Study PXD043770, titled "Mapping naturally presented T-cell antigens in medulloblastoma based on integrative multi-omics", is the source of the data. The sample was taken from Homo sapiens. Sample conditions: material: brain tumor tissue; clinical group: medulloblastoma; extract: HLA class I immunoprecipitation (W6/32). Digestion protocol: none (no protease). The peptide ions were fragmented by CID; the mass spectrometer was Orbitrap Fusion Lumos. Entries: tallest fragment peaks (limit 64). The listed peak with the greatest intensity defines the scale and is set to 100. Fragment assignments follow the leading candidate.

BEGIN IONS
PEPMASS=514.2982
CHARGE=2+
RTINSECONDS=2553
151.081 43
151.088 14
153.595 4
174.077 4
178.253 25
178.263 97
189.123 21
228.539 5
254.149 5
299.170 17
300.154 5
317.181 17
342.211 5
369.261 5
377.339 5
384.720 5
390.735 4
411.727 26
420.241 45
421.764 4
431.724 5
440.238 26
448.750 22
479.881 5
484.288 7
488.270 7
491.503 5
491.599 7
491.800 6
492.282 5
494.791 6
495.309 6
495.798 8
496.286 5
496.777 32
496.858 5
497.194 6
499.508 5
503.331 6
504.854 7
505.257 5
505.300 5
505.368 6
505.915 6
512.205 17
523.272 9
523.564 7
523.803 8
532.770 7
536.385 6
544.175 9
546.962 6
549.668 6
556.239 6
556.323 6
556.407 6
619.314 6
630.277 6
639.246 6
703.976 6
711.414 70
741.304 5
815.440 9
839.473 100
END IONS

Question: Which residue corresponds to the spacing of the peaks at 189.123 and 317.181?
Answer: Between the peaks lies a gap of 128.058, matching glutamine (Q), for which the residue mass is 128.059.

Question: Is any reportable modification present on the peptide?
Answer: No, nothing to report.

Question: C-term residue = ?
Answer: That is leucine or isoleucine (L/I).

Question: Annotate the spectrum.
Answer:
* 189.12 = y2
* 317.18 = y3
* 815.44 = y7
* 369.26 = b3
* 484.29 = b4
* 711.41 = b6
* 839.47 = b7
* 420.24 = b7²⁺
* 448.75 = b8²⁺
* 299.17 = y3-H2O
* 300.15 = y3-NH3
* 411.73 = b7-NH3²⁺
* 440.24 = b8-NH3²⁺

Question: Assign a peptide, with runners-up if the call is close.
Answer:
- VLRDNIQGI, 99%

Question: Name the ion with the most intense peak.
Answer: At m/z 839.473: b7, corresponding to the first 7 residues (VLRDNIQ), charge 1+.

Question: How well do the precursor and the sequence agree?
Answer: theoretical_mz=514.2984; error=-0.3 ppm.

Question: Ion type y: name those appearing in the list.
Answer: y2, y3 and y7.

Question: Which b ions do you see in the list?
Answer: b3, b4, b6, b7 and b8.